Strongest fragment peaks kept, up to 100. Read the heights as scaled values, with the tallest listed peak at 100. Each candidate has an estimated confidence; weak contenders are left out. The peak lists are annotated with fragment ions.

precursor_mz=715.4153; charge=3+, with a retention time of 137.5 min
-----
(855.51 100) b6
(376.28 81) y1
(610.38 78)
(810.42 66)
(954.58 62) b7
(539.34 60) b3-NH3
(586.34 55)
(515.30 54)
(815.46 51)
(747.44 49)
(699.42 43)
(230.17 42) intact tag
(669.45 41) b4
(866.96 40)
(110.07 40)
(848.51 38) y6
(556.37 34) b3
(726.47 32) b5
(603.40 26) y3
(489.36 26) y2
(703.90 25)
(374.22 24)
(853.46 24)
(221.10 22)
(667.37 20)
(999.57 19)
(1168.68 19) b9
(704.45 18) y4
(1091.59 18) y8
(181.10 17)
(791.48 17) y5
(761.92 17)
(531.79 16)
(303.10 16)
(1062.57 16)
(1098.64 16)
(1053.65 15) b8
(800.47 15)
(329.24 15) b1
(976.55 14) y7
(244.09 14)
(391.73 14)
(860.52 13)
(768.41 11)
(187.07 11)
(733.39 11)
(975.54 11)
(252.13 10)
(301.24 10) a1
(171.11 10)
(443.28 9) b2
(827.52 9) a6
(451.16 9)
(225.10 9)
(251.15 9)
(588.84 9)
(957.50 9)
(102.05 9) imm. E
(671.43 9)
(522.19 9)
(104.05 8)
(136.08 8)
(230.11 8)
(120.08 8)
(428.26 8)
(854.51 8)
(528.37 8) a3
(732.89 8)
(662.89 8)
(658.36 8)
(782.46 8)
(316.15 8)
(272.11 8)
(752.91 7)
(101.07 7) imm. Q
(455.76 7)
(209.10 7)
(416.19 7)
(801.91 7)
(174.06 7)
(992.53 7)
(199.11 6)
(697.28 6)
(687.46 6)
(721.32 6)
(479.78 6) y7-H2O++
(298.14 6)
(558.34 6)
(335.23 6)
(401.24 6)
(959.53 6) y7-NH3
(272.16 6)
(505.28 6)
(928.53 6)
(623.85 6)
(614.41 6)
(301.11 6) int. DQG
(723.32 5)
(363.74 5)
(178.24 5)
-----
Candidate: (tmt)-VNIIGEVVDQGSTNLK(tmt) - 99%
Calculated mass: 2143.2254 Da; Intensity explained: 39%; Bond coverage: 15 of 15; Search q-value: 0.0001; Species: Felis catus; Stretches of unproven order: none

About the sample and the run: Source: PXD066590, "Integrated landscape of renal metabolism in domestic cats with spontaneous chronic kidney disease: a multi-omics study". Sample from Felis catus. Sample details: material: kidney medulla. The proteins had been digested by trypsin. For these measurements the instrument was Orbitrap Fusion Lumos.